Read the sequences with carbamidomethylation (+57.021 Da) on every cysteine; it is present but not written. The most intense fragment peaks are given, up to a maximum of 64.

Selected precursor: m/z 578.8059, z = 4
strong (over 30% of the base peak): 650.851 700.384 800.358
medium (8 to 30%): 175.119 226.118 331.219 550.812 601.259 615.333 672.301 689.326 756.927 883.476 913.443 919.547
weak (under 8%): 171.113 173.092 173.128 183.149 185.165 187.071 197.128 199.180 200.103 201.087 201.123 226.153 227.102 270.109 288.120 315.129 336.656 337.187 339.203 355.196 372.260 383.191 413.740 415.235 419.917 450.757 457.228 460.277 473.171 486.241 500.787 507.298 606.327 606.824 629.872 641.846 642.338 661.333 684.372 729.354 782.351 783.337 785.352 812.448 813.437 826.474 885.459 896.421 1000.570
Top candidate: KPEMDAQLVAESIAQQLERR (99%)
Chemical formula: C97H166N30O33S; Theoretical neutral mass: 2311.1954 Da; Protein: Small ribosomal subunit protein uS3 (rpsC, Q5LW56); Position in protein: 108-127; Organism: Ruegeria pomeroyi; Observed mass: 2311.194 Da; Order not shown by the fragments: K1-P2, Q15-E18
Peak identities:
171.113 int(VA)
173.092 int(AE-28)
173.128 int(SI-28)
175.119 y1
187.071 int(DA)
200.103 int(AQ)
201.087 int(AE)
201.123 int(SI)
226.153 b2
227.102 int(PE)
270.109 int(AES-18)
288.120 int(AES)
315.129 int(DAQ)
331.219 y2
336.656 b6(2+)
337.187 b3-18
355.196 b3
415.235 y6(2+)
450.757 y7(2+)
457.228 b8(2+)
473.171 int(PEMD)
486.241 b4
507.298 y8(2+)
550.812 y9(2+)
601.259 b5
606.327 y10-18(2+)
606.824 y10-17(2+)
615.333 y10(2+)
641.846 y11-18(2+)
642.338 y11-17(2+)
650.851 y11(2+)
672.301 b6
684.372 y5-17
700.384 y12(2+)
756.927 y13(2+)
782.351 b7-18
783.337 b7-17
800.358 b7
883.476 y7-17
896.421 b8-17
913.443 b8

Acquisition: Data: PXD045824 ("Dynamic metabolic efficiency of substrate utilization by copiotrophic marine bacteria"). Species in the dataset: Alteromonas macleodii and Ruegeria pomeroyi DSS-3. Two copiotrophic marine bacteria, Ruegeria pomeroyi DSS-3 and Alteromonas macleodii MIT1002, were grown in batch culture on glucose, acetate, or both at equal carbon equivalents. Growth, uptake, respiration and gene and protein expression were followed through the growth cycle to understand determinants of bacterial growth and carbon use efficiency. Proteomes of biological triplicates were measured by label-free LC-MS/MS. Sample conditions: strain: DSS-3; material: cells; medium: acetate. Digestion enzyme: trypsin. Which instrument? Orbitrap Fusion.